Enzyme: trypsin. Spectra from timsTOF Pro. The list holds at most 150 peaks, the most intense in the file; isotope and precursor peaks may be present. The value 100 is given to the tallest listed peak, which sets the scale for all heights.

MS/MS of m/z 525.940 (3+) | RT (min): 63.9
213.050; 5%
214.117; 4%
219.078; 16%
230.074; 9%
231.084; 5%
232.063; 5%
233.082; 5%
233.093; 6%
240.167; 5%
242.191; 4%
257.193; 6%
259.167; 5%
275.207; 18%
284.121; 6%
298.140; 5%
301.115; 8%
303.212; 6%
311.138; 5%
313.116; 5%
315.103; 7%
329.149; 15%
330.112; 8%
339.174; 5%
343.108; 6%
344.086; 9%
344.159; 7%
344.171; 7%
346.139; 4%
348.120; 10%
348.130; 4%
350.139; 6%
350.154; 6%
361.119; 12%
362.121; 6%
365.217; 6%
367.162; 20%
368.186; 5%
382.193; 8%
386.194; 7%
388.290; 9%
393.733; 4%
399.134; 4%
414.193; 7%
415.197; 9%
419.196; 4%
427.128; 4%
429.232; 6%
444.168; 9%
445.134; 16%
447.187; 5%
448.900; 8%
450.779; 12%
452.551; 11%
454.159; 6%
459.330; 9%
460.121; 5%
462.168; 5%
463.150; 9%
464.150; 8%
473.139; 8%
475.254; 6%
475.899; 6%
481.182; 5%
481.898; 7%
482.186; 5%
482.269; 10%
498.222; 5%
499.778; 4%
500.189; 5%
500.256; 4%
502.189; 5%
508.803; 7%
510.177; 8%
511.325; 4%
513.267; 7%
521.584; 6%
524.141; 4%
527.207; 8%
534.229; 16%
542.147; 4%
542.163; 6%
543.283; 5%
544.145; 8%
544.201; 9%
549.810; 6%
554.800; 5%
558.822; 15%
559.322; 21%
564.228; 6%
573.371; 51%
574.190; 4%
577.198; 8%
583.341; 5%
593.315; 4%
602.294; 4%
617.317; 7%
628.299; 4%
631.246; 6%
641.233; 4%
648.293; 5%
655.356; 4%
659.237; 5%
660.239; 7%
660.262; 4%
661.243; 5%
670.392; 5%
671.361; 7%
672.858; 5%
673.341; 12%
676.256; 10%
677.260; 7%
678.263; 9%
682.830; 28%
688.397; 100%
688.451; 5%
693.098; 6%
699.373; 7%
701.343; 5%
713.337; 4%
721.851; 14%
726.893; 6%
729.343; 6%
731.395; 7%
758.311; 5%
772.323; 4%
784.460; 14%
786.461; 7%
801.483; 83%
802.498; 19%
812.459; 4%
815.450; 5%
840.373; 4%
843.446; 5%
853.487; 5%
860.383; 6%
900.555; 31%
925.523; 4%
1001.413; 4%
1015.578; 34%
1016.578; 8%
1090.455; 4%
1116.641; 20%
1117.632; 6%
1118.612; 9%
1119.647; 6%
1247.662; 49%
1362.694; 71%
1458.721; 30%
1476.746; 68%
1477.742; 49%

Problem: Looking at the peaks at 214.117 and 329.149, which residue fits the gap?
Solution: A residue mass of 115.027, that of aspartate (D), matches the observed gap of 115.032.

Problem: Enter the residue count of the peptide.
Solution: A total of 14 residues.

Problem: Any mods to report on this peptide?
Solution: Modifications to report: none.

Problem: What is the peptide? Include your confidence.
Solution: VNDMTDVIDNALKK (confident)

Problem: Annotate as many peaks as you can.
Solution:
b2: 214.117
internal MT: 233.093
y2: 275.207
internal DNA: 301.115
b3-18: 311.138
b3: 329.149
internal DMT-18: 330.112
internal DMT: 348.120
internal NDM: 361.119
internal NDM 13C: 362.121
y3: 388.290
internal TDVI: 429.232
y8^2+: 450.779
y4: 459.330
internal NDMT: 462.168
internal DMTD: 463.150
y9-17^2+: 499.778
b5-17: 544.201
y10-18^2+: 549.810
y10^2+: 558.822
y5: 573.371
b6-17: 659.237
y6-18: 670.392
y6-17: 671.361
y12-17^2+: 673.341
b6: 676.256
b6 13C: 677.260
y6: 688.397
b7-17: 758.311
y7-17: 784.460
y7: 801.483
y8: 900.555
y9: 1015.578
y9 13C: 1016.578
y10: 1116.641
y11: 1247.662
y12: 1362.694
y13-18: 1458.721
y13: 1476.746
y13 13C: 1477.742

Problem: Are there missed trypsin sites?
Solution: 1, namely after K13.

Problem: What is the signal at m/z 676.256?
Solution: The annotation at m/z 676.256 is b6, which stands for the first 6 residues (VNDMTD), charge 1+.

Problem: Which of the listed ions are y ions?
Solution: y2, y3, y4, y5, y6, y7, y8, y9, y10, y11, y12 and y13.